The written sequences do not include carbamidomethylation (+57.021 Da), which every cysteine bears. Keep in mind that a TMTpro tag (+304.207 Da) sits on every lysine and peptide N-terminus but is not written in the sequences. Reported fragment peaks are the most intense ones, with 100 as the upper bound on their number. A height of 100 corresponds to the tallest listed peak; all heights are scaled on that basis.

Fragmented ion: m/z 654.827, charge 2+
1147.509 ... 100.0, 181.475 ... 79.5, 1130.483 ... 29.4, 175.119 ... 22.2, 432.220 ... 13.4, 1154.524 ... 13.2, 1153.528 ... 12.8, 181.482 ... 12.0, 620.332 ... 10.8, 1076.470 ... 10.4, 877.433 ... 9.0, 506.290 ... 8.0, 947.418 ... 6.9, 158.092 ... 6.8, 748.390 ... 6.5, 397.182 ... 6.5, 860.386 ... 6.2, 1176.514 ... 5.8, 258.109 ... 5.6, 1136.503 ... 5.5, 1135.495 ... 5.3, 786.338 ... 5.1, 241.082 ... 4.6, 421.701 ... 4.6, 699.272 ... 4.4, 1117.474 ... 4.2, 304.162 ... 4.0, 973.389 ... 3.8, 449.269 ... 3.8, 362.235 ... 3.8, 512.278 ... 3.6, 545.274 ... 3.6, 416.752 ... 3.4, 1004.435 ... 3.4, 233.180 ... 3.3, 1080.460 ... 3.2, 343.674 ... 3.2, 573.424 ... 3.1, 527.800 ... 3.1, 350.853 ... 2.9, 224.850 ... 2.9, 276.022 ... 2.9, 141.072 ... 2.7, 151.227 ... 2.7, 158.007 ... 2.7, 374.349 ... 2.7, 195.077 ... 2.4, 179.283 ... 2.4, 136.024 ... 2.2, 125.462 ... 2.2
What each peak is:
y(1) +R 175.119
y(2) +E 304.162
y(3) +Q 432.220
y(7) 860.386
y(8) +S 947.418
b(1) +G 362.235
b(2) +S 449.269
b(3) +G 506.290
b(4) +N 620.332
b(5) +Q 748.390
b(6) +E 877.433
y(1)-NH3 158.092
y(6)-NH3 786.338
ID: GSGNQEQER, probability 99%
PTMs: only the fixed ones
Elemental formula: C45[13C]7H86N16[15N]2O21
Monoisotopic mass: 1307.6390 Da
Share of listed intensity explained: 23%
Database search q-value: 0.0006
Neutral mass: 1307.639 Da

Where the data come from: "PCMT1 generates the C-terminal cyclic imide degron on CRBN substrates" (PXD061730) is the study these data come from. Organisms in this study: Homo sapiens and Mus musculus. Conditions of this sample: run type: fraction series; material: hippocampus; tmt channels: wild type and Crbn knockout mice (4 each); fraction: 14. The protein sample was treated with trypsin for digestion. Instrument = Orbitrap Eclipse; fragmentation = HCD.